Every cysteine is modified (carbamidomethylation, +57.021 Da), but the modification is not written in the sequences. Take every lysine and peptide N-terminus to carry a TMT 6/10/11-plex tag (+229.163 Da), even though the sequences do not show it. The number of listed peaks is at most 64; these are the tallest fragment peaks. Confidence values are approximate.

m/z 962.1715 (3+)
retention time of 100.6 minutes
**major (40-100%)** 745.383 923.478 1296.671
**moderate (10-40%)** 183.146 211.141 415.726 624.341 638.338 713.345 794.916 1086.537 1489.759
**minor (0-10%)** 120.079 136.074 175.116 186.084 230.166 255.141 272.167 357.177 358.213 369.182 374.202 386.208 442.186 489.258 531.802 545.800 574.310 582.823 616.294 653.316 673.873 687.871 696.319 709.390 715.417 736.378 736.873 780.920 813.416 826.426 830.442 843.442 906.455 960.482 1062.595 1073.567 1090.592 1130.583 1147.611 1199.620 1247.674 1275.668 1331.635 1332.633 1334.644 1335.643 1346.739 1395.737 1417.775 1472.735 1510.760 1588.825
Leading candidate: LTRDDFLGQVDVPLYPLPTENPR
Probability correct: 99%
Competing matches: none in contention
Molecular formula: C128[13C]4H207N32[15N]O39 | Calculated monoisotopic mass: 2883.5333 Da | Bond coverage: 18 of 22 | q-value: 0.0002 | From protein: E3 ubiquitin-protein ligase NEDD4 (Nedd4, P46935) | Protein positions: 156-178 | Precursor neutral mass: 2883.493 Da
Peak identities: 120.079 = F immonium | 136.074 = Y immonium | 175.116 = y1 | 183.146 = PL-CO internal | 186.084 = GQ internal | 211.141 = PL internal | 230.166 = cleaved tag | 255.141 = y2-NH3 | 272.167 = y2 | 357.177 = y6++ | 358.213 = b4++ | 369.182 = y3-NH3 | 374.202 = PLY internal | 386.208 = y3 | 415.726 = b5++ | 442.186 = PTEN internal | 489.258 = b6++ | 545.800 = b7++ | 574.310 = b8++ | 616.294 = y5 | 638.338 = b9++ | 687.871 = b10++ | 696.319 = y6-NH3 | 713.345 = y6 | 715.417 = b4 | 736.378 = b11-H2O++ | 736.873 = b11-NH3++ | 745.383 = b11++ | 794.916 = b12++ | 813.416 = b5-NH3 | 826.426 = y7 | 830.442 = b5 | 843.442 = b13++ | 906.455 = y8-NH3 | 923.478 = y8 | 960.482 = b6-NH3 | 1062.595 = a7 | 1073.567 = b7-NH3 | 1086.537 = y9 | 1090.592 = b7 | 1130.583 = b8-NH3 | 1147.611 = b8 | 1199.620 = y10 | 1247.674 = a9 | 1275.668 = b9 | 1296.671 = y11 | 1395.737 = y12 | 1472.735 = b11-NH3 | 1489.759 = b11 | 1510.760 = y13 | 1588.825 = b12

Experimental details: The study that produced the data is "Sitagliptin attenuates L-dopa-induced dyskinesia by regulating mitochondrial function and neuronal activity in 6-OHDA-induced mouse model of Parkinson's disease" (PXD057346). Taxonomy: Mus musculus. Recorded for this sample: run type: fraction series; material: striatum; mixed conditions: vehicle + L-dopa and sitagliptin + L-dopa; fraction: fraction 05. For digestion, trypsin was used. Instrument used: Orbitrap Exploris 240. Fragmentation used: HCD.